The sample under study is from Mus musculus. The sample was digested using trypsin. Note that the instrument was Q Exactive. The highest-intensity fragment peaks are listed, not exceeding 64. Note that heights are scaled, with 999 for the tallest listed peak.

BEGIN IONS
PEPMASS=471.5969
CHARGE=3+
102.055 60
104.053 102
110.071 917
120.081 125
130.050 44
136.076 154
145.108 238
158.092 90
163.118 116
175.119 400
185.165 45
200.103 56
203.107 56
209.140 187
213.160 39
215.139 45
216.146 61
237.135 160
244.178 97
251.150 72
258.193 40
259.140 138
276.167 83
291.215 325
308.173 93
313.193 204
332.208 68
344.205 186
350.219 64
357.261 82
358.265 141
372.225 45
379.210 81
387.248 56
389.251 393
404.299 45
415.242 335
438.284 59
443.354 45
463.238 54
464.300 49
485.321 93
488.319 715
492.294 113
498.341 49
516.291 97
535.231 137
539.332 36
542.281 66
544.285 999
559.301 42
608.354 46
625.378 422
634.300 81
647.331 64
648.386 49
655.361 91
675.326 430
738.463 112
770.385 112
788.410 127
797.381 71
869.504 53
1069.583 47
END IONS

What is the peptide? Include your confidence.
[iTRAQ4plex]-AQAEMLHVLTR
Estimated probability: 0.99

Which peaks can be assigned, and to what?
102.06 immonium E, 104.05 immonium M, 110.07 immonium H, 145.11 tag ion, 158.09 y1-NH3, 175.12 y1, 185.17 int(VL-CO), 200.10 int(QA), 209.14 int(HV-CO), 213.16 int(VL), 215.14 int(LT), 216.15 b1, 237.14 int(HV), 251.15 int(LH), 259.14 y2-NH3, 276.17 y2, 313.19 y5++, 344.21 b2, 350.22 int(LHV), 372.23 y3-NH3, 387.25 a3, 389.25 y3, 415.24 b3, 463.24 b7++, 488.32 y4, 516.29 a4, 544.29 b4, 608.35 y5-NH3, 625.38 y5, 647.33 a5, 675.33 b5, 738.46 y6, 788.41 b6, 869.50 y7, 1069.58 y9

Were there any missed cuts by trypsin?
It has none.

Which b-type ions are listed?
b1, b2, b3, b4, b5, b6 and b7.

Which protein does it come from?
Sphingomyelin phosphodiesterase 2 (Smpd2, O70572), residues 385 to 395.